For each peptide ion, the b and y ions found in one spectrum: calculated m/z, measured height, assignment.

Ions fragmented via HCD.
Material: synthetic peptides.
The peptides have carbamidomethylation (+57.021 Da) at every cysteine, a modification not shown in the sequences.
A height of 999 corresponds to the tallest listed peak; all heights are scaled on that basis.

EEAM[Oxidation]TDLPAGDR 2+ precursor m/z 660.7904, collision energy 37
(515.257, 999) [y5]
(628.341, 579) [y6]
(844.416, 280) [y8]
(175.119, 260) [y1]
(743.368, 220) [y7]
(259.092, 130) [b2]
(418.204, 90) [y4]
(330.130, 80) [b3]
(347.167, 80) [y3]
(290.146, 20) [y2]
(991.451, 20) [y9]
(1062.488, 20) [y10]

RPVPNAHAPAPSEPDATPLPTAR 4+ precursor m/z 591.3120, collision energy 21
(654.393, 999) [y6]
(662.841, 979) [b13^2]
(327.700, 440) [y6^2]
(804.400, 380) [b16^2]
(519.783, 300) [y10^2]
(570.285, 270) [b17^3]
(768.881, 260) [b15^2]
(854.924, 260) [b17^2]
(444.257, 240) [y4]
(536.602, 150) [b16^3]
(506.278, 130) [b10^2]
(378.224, 90) [y7^2]
(422.233, 90) [b8^2]
(755.441, 80) [y7]
(598.320, 70) [b12^2]
(512.923, 50) [b15^3]
(557.341, 30) [y5]
(760.391, 30) [y15^2]
(826.478, 30) [y8]
(843.458, 30) [b8]
(1038.558, 30) [y10]
(222.632, 20) [y4^2]
(386.714, 20) [b7^2]
(554.804, 20) [b11^2]
(795.910, 20) [y16^2]
(772.421, 10) [b7]
(941.505, 10) [y9]

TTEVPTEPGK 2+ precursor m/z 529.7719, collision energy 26
(628.330, 999) [y6]
(856.441, 380) [y8]
(332.145, 310) [b3]
(203.103, 250) [b2]
(727.398, 210) [y7]
(301.187, 180) [y3]
(431.214, 170) [b4]
(314.669, 70) [y6^2]
(479.248, 30) [y9^2]
(531.277, 20) [y5]
(758.357, 20) [b7]
(957.489, 20) [y9]
(430.230, 10) [y4]

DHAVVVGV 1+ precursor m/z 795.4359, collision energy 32
(324.130, 999) [b3]
(423.199, 959) [b4]
(522.267, 629) [b5]
(253.093, 420) [b2]
(621.336, 200) [b6]
(678.357, 60) [b7]
(274.176, 20) [y3]
(680.409, 20) [y7]

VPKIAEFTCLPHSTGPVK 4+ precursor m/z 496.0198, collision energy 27
(628.001, 999) [y17^3]
(822.447, 220) [y8]
(598.808, 180) [y11^2]
(828.924, 140) [y15^2]
(548.284, 130) [y10^2]
(672.342, 120) [y12^2]
(772.382, 100) [y14^2]
(147.113, 90) [y1]
(595.650, 70) [y16^3]
(411.727, 60) [y8^2]
(588.335, 50) [y6]
(638.387, 50) [b6]
(819.919, 50) [b15^2]
(448.564, 40) [y12^3]
(736.864, 40) [y13^2]
(868.445, 40) [b16^2]
(468.269, 30) [y9^2]
(197.128, 20) [b2]
(393.231, 20) [b7^2]
(399.541, 20) [y11^3]
(725.394, 20) [y7]
(785.456, 20) [b7]
(246.181, 10) [y2]
(1095.562, 10) [y10]
(1196.609, 10) [y11]

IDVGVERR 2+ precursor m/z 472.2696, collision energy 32
(358.214, 999) [y6^2]
(175.119, 320) [y1]
(229.118, 130) [b2]
(331.220, 110) [y2]
(415.728, 110) [y7^2]
(616.353, 80) [y5]
(559.331, 50) [y4]
(715.421, 50) [y6]
(308.680, 40) [y5^2]
(830.448, 30) [y7]
(460.263, 20) [y3]
(769.420, 20) [b7]

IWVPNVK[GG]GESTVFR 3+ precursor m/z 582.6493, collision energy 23
(674.354, 999) [y11^2]
(723.889, 789) [y12^2]
(300.171, 380) [b2]
(399.239, 130) [b3]
(816.928, 130) [y13^2]
(795.400, 120) [y7]
(519.272, 50) [y8^2]
(609.336, 40) [y5]
(610.335, 30) [b5]
(709.403, 30) [b6]
(476.274, 20) [b7^2]
(568.807, 20) [y9^2]
(569.306, 20) [b9^2]
(322.187, 10) [y2]
(421.256, 10) [y3]
(522.303, 10) [y4]
(625.828, 10) [y10^2]
(738.378, 10) [y6]
(1037.537, 10) [y8]

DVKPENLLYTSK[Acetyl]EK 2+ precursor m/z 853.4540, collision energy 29
(1363.710, 999) [y11]
(746.406, 440) [y12^2]
(797.404, 200) [y6]
(682.359, 170) [y11^2]
(795.940, 150) [y13^2]
(910.488, 150) [y7]
(634.341, 130) [y5]
(1137.615, 90) [y9]
(533.293, 70) [y4]
(796.420, 70) [b7]
(1023.572, 50) [y8]
(276.155, 40) [y2]
(1266.658, 40) [y10]
(147.113, 30) [y1]
(215.103, 30) [b2]
(446.261, 30) [y3]
(343.198, 20) [b3]
(440.250, 20) [b4]
(569.293, 20) [b5]
(909.504, 20) [b8]
(1072.567, 10) [b9]

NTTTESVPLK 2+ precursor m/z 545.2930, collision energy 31
(357.250, 999) [y3]
(874.488, 729) [y8]
(773.440, 529) [y7]
(216.098, 380) [b2]
(672.393, 260) [y6]
(543.350, 220) [y5]
(147.113, 180) [y1]
(456.318, 80) [y4]
(260.197, 60) [y2]
(975.536, 50) [y9]
(317.146, 30) [b3]

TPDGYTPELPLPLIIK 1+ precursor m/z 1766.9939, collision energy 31
(793.555, 999) [y7]
(583.418, 809) [y5]
(1132.734, 480) [y10]
(635.267, 350) [b6]
(974.447, 310) [b9]
(534.219, 230) [b5]
(906.639, 210) [y8]
(1184.583, 200) [b11]
(861.362, 130) [b8]
(1233.782, 100) [y11]
(1071.499, 90) [b10]
(260.197, 70) [y2]
(373.281, 70) [y3]

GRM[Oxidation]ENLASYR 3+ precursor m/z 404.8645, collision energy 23
(425.214, 999) [y3]
(496.251, 949) [y4]
(604.251, 400) [b5]
(359.171, 170) [b6^2]
(717.335, 170) [b6]
(302.629, 120) [b5^2]
(609.336, 110) [y5]
(338.182, 80) [y2]
(490.208, 80) [b4]
(248.629, 50) [y4^2]
(175.119, 40) [y1]
(394.690, 40) [b7^2]
(213.111, 30) [y3^2]
(305.171, 30) [y5^2]
(361.165, 30) [b3]

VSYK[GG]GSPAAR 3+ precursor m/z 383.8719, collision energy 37
(414.246, 999) [y4]
(558.299, 949) [y6]
(317.193, 500) [y3]
(175.119, 450) [y1]
(207.627, 250) [y4^2]
(501.278, 170) [y5]
(246.156, 160) [y2]
(800.437, 120) [y7]
(187.108, 100) [b2]
(159.100, 20) [y3^2]
(400.722, 10) [y7^2]

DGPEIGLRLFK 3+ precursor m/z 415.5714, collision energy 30
(733.472, 999) [y6]
(423.782, 886) [y7^2]
(488.303, 830) [y8^2]
(367.240, 774) [y6^2]
(536.829, 633) [y9^2]
(846.556, 535) [y7]
(147.113, 338) [y1]
(173.056, 324) [b2]
(975.599, 225) [y8]
(294.181, 155) [y2]
(563.366, 113) [y4]
(565.340, 113) [y10^2]
(676.450, 99) [y5]
(338.729, 28) [y5^2]
(407.265, 28) [y3]
(282.187, 14) [y4^2]